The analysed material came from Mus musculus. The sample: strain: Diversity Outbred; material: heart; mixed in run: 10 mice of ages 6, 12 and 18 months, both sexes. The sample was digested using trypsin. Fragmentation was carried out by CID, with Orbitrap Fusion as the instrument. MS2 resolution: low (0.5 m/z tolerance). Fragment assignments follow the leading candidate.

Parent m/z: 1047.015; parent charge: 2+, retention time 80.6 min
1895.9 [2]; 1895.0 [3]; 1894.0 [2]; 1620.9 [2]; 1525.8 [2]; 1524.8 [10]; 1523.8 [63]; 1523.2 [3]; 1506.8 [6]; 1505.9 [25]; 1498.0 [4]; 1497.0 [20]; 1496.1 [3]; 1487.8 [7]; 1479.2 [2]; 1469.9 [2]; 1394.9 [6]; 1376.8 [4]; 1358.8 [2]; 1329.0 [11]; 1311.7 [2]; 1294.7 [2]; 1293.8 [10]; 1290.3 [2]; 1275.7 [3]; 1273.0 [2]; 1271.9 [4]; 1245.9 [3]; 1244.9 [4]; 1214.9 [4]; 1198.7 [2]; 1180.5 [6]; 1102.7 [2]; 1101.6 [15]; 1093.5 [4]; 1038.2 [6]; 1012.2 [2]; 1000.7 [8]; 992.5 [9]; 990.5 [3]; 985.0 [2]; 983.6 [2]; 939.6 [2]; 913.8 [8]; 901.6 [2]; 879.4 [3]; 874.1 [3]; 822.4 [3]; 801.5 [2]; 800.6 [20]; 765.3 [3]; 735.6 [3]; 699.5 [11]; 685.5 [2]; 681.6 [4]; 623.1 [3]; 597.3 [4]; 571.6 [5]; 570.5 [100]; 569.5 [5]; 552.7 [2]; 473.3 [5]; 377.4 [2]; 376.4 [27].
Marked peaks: 376.4: y1 +K(+229.16), 473.3: y2 +P, 570.5: y3 +P, 699.5: y4 +E, 800.6: y5 +T, 913.8: y6 +L, 1000.7: y7 +S, 1101.6: y8 +T, 1214.9: y9 +L, 1271.9: y10 +G, 1329.0: y11 +G, 1497.0: y13 +PA, 597.3: b4, 765.3: b6 +PA, 822.4: b7 +G, 879.4: b8 +G, 992.5: b9 +L, 1093.5: b10 +T, 1180.5: b11 +S, 1293.8: b12 +L, 1394.9: b13 +T, 1523.8: b14 +E, 1620.9: b15 +P, 681.6: y4-H2O, 983.6: y7-NH3, 1275.7: b12-H2O, 1376.8: b13-H2O, 1505.9: b14-H2O, 569.5: a4, 1038.2: precursor-H2O^2+, 377.4: y1 isotope, 571.6: y3 isotope, 801.5: y5 isotope, 1102.7: y8 isotope, 1273.0: y10 isotope, 1294.7: b12 isotope, 1498.0: y13 isotope, 1506.8: b14-H2O isotope, 1524.8: b14 isotope
Putative peptide: FC(+57.02)C(+57.02)EPAGGLTSLTEPPK(+229.16)
Confidence: confident
Could also be: none
Share of listed intensity explained: 87% | Protein: NADH dehydrogenase [ubiquinone] flavoprotein 2, mitochondrial (Ndufv2, Q9D6J6) | Position in protein: 222-238 | Taxon: Mus musculus | Residues the ladder does not order: F1-E4, P5-A6